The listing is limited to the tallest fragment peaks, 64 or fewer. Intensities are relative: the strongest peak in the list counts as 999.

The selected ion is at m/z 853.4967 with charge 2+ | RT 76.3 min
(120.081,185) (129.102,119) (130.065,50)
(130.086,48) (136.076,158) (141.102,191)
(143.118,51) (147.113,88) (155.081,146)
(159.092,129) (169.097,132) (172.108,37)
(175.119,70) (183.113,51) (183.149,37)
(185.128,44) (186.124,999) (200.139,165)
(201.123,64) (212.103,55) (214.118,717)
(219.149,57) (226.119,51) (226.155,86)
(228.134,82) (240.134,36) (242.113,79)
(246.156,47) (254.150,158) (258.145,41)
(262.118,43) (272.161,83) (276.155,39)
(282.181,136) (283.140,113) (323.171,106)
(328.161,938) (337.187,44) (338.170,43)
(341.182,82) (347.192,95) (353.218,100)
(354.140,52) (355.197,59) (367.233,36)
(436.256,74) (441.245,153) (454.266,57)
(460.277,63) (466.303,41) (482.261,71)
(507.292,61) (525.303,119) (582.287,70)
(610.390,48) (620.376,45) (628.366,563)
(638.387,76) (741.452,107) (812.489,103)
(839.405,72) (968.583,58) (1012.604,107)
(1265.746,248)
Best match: [Carbamidomethyl]-GVNLPGVSIALPALAEK
Chance of being right: 0.75
Alternative assignments: none of these - 0.25
Identified fragments: 147.113 -> y1 +K, 276.155 -> y2 +E, 347.192 -> y3 +A, 460.277 -> y4 +L, 628.366 -> y6 +PA, 741.452 -> y7 +L, 812.489 -> y8 +A, 1012.604 -> y10 +SI, 1265.746 -> y13 +PGV, 214.118 -> b2 +[Carbamidomethyl]-GV, 328.161 -> b3 +N, 441.245 -> b4 +L, 129.102 -> y1-18, 130.086 -> y1-17, 258.145 -> y2-18, 186.124 -> a2, 141.102 -> int(PA-28), 155.081 -> int(PG), 169.097 -> int(PA), 183.113 -> int(SI-18), 185.128 -> int(IA), 200.139 -> int(NL-28), 201.123 -> int(SI), 228.134 -> int(NL), 254.150 -> int(PGV), 272.161 -> int(SIA), 282.181 -> int(ALP), 341.182 -> int(PGVS), 353.218 -> int(ALPA), 367.233 -> int(LPGV), 454.266 -> int(PGVSI), 482.261 -> int(PALAE), 525.303 -> int(PGVSIA)

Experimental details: Sample organism: Escherichia coli. Cleaved with trypsin. Instrument and fragmentation method: Q Exactive, HCD.